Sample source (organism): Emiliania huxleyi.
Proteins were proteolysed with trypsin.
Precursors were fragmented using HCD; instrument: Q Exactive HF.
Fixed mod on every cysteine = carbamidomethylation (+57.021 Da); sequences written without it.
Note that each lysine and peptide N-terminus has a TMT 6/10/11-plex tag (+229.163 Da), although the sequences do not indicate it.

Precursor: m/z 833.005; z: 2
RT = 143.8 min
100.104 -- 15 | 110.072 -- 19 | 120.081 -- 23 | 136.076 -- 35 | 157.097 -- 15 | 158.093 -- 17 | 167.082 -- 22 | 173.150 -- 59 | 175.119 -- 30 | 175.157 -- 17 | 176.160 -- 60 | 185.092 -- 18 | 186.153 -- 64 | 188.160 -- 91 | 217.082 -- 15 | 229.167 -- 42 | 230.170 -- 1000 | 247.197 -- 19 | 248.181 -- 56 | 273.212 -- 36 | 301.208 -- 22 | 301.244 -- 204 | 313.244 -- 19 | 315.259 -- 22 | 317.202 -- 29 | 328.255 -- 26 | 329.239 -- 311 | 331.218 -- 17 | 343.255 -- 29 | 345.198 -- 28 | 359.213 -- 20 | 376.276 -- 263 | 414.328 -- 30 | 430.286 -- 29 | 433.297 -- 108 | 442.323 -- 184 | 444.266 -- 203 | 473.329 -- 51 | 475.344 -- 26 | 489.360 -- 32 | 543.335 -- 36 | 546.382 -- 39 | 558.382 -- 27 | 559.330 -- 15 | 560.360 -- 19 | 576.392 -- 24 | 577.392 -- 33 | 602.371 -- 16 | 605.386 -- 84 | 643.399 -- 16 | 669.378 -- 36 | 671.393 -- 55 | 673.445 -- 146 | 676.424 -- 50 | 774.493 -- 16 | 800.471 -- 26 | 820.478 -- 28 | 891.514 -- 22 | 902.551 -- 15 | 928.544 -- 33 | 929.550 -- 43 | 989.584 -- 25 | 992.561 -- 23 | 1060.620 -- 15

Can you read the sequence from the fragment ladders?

The neutral mass of the precursor (m/z 833.005, 2+) is 1663.995 Da.

Take water plus a proton (19.018) as the start and read the y series from the C-terminus:
y1 376.276: +357.258 = K(+229.16)
y2 489.360: +113.084 = L/I
y3 576.392: +87.032 = S
y4 673.445: +97.053 = P
y5 774.493: +101.048 = T
y? 902.551: +128.058 = a gap consistent with Q, or A + G
y? 989.584: +87.033 = S
y? 1060.620: +71.036 = A
End of the y ladder to MH+: 604.38 = a gap that this step does not resolve

b fragments, read from the N-terminus, starting with one proton (1.007):
b1 329.239: +328.232 = V with the terminal +229.16
b2 442.323: +113.084 = L/I
b3 605.386: +163.063 = Y
b4 676.424: +71.038 = A
b6 820.478: +144.054 = a gap consistent with G + S
b7 891.514: +71.036 = A
b8 992.561: +101.047 = T

Between the cleavages of b 820.478 and y 902.551, by the precursor mass: 57.02 = G

So the match is VLYASGATPSLK, and its mass works out to 1663.991 Da. The masses do not tell L from I, so that choice is not read from the ladders.

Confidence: 0.99
Fragment matches: {"immonium Y": 136.076, "cleaved tag": 230.170, "a_1": 301.244, "b_1": 329.239, "y_1": 376.276, "a_2": 414.328, "b_2": 442.323, "y_2": 489.360, "y_3-H2O": 558.382, "y_3": 576.392, "a_3": 577.392, "b_3": 605.386, "y_4": 673.445, "b_4": 676.424, "y_5": 774.493, "b_6": 820.478, "b_7": 891.514, "y_7": 902.551, "y_8": 989.584, "b_8": 992.561, "y_9": 1060.620}